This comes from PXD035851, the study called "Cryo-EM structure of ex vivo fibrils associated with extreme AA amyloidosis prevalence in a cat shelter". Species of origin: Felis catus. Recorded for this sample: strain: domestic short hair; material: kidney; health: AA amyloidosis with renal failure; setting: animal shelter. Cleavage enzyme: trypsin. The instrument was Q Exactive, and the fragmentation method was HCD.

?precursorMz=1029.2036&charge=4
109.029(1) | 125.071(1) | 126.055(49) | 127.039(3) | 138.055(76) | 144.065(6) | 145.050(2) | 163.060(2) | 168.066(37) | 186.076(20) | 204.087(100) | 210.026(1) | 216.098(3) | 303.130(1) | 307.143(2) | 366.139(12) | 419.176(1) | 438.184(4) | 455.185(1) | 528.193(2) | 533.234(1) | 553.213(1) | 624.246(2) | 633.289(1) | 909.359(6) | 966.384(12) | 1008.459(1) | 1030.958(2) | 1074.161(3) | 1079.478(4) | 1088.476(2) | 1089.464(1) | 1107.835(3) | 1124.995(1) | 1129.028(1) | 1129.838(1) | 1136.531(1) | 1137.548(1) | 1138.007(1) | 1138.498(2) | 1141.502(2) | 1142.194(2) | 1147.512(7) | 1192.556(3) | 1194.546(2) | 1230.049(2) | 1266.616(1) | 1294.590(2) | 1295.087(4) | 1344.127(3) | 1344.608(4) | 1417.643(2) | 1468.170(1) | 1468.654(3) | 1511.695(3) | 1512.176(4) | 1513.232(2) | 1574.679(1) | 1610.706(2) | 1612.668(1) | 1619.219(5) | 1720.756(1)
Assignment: TNSTFVEALVDHAKEQC(cam)DLLGPGMADMC(cam)K with an N-glycan of about 876 Da, composition not settled
Assignment confidence: 0.90
Runners-up: none close
Neutral mass: 4112.785 Da
Assignments:
* 307.143 = y2 +C(cam)K
* 438.184 = y3 +M
* 553.213 = y4 +D
* 624.246 = y5 +A
* 909.359 = y8 +PGM
* 455.185 = y8(2+)
* 966.384 = y9 +G
* 1079.478 = y10 +L
* 1192.556 = y11 +L
* 1030.958 = y18(2+)
* 1088.476 = y19(2+) +D
* 1138.007 = y20(2+) +V
* 1194.546 = y21(2+) +L
* 1230.049 = y22(2+) +A
* 1294.590 = y23(2+) +E
* 1344.127 = y24(2+) +V
* 1417.643 = y25(2+) +F
* 1468.170 = y26(2+) +T
* 1511.695 = y27(2+) +S
* 216.098 = b2 +TN
* 303.130 = b3 +S
* 1136.531 = b20(2+)
* 533.234 = b5-H2O
* 633.289 = b6-NH3
* 138.055 = HexNAc fragment
* 144.065 = HexNAc fragment
* 168.066 = HexNAc-2H2O
* 186.076 = HexNAc-H2O
* 204.087 = HexNAc
* 366.139 = HexHexNAc
* 528.193 = Hex2HexNAc
* 1147.512 = Y1(3+)
* 1619.219 = Y0(2+)
* 1720.756 = Y1(2+)
* 1295.087 = y23(2+) isotope